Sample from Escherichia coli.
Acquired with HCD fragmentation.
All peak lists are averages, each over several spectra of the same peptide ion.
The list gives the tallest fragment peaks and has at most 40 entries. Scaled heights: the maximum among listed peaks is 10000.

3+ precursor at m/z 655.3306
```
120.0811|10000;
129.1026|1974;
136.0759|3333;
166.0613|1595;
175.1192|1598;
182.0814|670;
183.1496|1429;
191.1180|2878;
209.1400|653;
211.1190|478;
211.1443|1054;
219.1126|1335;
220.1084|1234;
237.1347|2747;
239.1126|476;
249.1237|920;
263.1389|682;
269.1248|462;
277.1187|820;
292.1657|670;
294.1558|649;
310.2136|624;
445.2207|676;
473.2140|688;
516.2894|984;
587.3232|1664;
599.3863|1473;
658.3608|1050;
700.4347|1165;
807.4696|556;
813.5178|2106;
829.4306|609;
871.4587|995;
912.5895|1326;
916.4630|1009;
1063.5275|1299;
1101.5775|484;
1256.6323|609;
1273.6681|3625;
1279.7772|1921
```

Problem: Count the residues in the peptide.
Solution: Length: 18 residues.

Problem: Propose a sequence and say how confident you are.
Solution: FAYATHPIFSGNAANNLR
Posterior probability: 0.99
Next best: none found

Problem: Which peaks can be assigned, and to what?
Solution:
m/z 120.0811: immonium F
m/z 136.0759: immonium Y
m/z 175.1192: y1
m/z 183.1496: int. PI-CO
m/z 191.1180: a2
m/z 211.1190: int. TH-CO
m/z 211.1443: int. PI
m/z 219.1126: b2
m/z 239.1126: int. TH
m/z 473.2140: int. YATH
m/z 516.2894: y4
m/z 587.3232: y5
m/z 658.3608: y6
m/z 829.4306: y8
m/z 916.4630: y9
m/z 1063.5275: y10
m/z 1256.6323: y12-NH3
m/z 1273.6681: y12

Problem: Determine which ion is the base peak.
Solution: m/z 120.0811, ion immonium F, the immonium ion of phenylalanine.

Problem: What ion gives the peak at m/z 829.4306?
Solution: The annotation at m/z 829.4306 is y8, which stands for the last 8 residues (GNAANNLR), charge 1+.

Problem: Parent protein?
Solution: Ribose-phosphate pyrophosphokinase (prs, P0A717), residues 245 to 262.